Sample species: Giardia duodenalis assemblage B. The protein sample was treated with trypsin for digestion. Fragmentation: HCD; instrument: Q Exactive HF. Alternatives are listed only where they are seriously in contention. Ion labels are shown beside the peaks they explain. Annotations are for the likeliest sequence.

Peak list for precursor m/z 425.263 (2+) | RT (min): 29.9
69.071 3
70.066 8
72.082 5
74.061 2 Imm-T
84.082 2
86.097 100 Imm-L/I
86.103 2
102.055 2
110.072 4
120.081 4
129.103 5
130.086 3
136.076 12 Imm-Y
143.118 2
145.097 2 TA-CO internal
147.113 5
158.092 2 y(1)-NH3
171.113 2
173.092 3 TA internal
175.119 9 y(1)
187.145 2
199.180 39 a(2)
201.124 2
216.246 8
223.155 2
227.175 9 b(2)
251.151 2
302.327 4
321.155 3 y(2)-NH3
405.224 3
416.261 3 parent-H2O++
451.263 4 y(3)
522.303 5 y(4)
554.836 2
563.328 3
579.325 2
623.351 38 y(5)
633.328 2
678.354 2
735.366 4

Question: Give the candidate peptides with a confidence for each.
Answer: LITALYR
ID confidence: near certain
Close rivals: none close

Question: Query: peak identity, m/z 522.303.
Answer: The signal at m/z 522.303 is annotated y(4): the last 4 residues (ALYR), charge 1+.

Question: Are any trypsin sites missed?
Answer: Zero.

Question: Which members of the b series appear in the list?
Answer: b2.